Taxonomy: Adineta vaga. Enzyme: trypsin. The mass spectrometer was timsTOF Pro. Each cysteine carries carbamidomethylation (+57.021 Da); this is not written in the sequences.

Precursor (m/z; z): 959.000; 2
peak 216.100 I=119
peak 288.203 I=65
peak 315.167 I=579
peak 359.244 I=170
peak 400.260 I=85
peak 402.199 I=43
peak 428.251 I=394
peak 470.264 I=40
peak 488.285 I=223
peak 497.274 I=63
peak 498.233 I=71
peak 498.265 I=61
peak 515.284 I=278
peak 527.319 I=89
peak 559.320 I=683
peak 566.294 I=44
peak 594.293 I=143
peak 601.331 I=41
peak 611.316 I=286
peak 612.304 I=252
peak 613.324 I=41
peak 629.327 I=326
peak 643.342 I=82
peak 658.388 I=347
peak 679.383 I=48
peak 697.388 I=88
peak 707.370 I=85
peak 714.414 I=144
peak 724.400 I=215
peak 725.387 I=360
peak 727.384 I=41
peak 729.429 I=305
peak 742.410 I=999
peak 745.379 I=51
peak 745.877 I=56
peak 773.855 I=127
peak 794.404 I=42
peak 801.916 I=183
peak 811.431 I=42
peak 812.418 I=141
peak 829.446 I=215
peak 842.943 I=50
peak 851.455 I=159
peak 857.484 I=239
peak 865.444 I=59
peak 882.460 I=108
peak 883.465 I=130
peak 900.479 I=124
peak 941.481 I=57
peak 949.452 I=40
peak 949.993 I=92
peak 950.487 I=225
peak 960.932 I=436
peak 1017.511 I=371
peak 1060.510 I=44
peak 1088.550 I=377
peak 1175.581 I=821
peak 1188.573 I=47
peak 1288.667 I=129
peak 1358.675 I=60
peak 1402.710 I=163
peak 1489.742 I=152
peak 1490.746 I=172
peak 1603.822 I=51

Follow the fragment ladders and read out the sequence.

The neutral mass is 1915.985 Da for the 2+ precursor at m/z 959.000.

Stepping through the y ions from the C-terminus, beginning from water plus a proton (19.018):
y2 288.203: +269.185 = tentatively L/I + R, order unknown
y3 359.244: +71.041 = A
y4 488.285: +129.041 = E
y5 559.320: +71.035 = A
y6 658.388: +99.068 = V
y7 729.429: +71.041 = A
y8 857.484: +128.055 = Q
y9 1017.511: +160.027 = C(+57.02)
y10 1088.550: +71.039 = A
y11 1175.581: +87.031 = S
y12 1288.667: +113.086 = L/I
y13 1402.710: +114.043 = N
y14 1489.742: +87.032 = S
How far from the last y ion to MH+? 427.25 = an unassigned stretch

With a proton (1.007) as the starting point, the b ladder from the N-terminus reads:
b2 216.100: +215.093 = tentatively N + T, or Q + S, order unknown
b3 315.167: +99.067 = V
b4 428.251: +113.084 = L/I
b5 515.284: +87.033 = S
b6 629.327: +114.043 = N
b7 742.410: +113.083 = L/I
b8 829.446: +87.036 = S
b9 900.479: +71.033 = A
b10 1060.510: +160.031 = C(+57.02)
b11 1188.573: +128.063 = Q
b13 1358.675: +170.102 = tentatively A + V, or G + L/I, order unknown

The steps fix [215.093 Da]VLSNLSACQAVAEA[269.185 Da], where a mass stands for residues that they leave open. L = Leu or Ile.

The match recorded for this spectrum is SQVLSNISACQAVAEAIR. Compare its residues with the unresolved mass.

SQ weighs 215.091, for the gap of 215.093.
IR weighs 269.185, for the gap of 269.185.
Peptide mass: 1915.979 Da (calculated).

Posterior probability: 99%
Identified fragments: 216.100: b(2); 288.203: y(2); 315.167: b(3); 359.244: y(3); 402.199: internal SNIS; 428.251: b(4); 488.285: y(4); 497.274: b(5)-H2O; 498.265: b(5)-NH3; 515.284: b(5); 559.320: y(5); 601.331: a(6); 611.316: b(6)-H2O; 612.304: b(6)-NH3; 629.327: b(6); 658.388: y(6); 714.414: a(7); 724.400: b(7)-H2O; 725.387: b(7)-NH3; 729.429: y(7); 742.410: b(7); 745.379: y(14)^2+; 745.877: y(14)^2+ isotope; 801.916: y(15)^2+; 811.431: b(8)-H2O; 812.418: b(8)-NH3; 829.446: b(8); 842.943: y(16)-NH3^2+; 851.455: y(16)^2+; 857.484: y(8); 882.460: b(9)-H2O; 883.465: b(9)-NH3; 900.479: b(9); 949.993: parent-H2O^2+; 950.487: parent-NH3^2+; 1017.511: y(9); 1060.510: b(10); 1088.550: y(10); 1175.581: y(11); 1188.573: b(11); 1288.667: y(12); 1358.675: b(13); 1402.710: y(13); 1489.742: y(14); 1490.746: y(14) isotope